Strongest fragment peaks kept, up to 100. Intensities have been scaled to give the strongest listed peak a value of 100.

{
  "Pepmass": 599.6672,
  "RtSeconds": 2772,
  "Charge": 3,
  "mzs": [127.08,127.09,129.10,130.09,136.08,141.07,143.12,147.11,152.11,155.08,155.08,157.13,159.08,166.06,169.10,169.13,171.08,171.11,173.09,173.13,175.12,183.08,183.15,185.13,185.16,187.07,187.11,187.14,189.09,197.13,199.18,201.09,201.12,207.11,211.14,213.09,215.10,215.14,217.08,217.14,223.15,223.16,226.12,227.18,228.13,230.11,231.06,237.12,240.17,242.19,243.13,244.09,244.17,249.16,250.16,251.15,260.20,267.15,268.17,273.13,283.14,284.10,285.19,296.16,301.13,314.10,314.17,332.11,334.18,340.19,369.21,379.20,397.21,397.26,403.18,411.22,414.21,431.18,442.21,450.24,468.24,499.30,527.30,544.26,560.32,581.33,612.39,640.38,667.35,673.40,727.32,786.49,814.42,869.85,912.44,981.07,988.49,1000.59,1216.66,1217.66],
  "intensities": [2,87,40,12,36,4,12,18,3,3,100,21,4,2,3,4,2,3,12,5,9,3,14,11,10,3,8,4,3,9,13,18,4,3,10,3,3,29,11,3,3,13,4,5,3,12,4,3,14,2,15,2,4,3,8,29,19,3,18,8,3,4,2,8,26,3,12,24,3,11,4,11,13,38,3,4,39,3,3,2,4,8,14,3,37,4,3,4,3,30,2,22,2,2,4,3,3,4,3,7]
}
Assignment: GPLEALTDDVLIYHLK (99%)
Molecular formula: C83H133N19O25; Precursor error: +4.3 ppm; Cleavages seen: 13 of 15; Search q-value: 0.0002; Order not shown by the fragments: G1-P2, T7-D8
Ions assigned:
y1	147.11
y2	260.20
y3	397.26
y4	560.32
y5	673.40
y6	786.49
y8	1000.59
y10	1216.66
b2	155.08
b3	268.17
b4	397.21
b5	468.24
b6	581.33
b9	912.44
y1-H2O	129.10
y1-NH3	130.09
y2-H2O	242.19
b3-H2O	250.16
b4-H2O	379.20
b5-H2O	450.24
a2	127.09
a3	240.17
a4	369.21
int(AL-CO)	157.13
int(EA-CO)	173.09
int(EA-H2O)	183.08
int(PL-CO)	183.15
int(AL)	185.13
int(DV-CO)	187.11
int(LT-CO)	187.14
int(TD-CO)	189.09
int(LT-H2O)	197.13
int(LI-CO)	199.18
int(EA)	201.09
int(PL)	211.14
int(DV)	215.10
int(LT)	215.14
int(TD)	217.08
int(HL-CO)	223.16
int(LI)	227.18
int(DD)	231.06
int(LE)	243.13
int(HL)	251.15
int(YH-CO)	273.13
int(LEA-H2O)	296.16
int(YH)	301.13
int(TDD-H2O)	314.10
int(LEA)	314.17
int(TDD)	332.11
int(PLE)	340.19
int(PLEA)	411.22
int(IYH)	414.21
int(TDDV)	431.18
int(LIYH)	527.30
imm. Y	136.08

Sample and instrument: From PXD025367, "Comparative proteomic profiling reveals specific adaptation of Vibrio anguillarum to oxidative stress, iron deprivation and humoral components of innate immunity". Organism: Vibrio anguillarum. Protease for the digest: trypsin. Mass spectrometer Q Exactive, fragmentation HCD.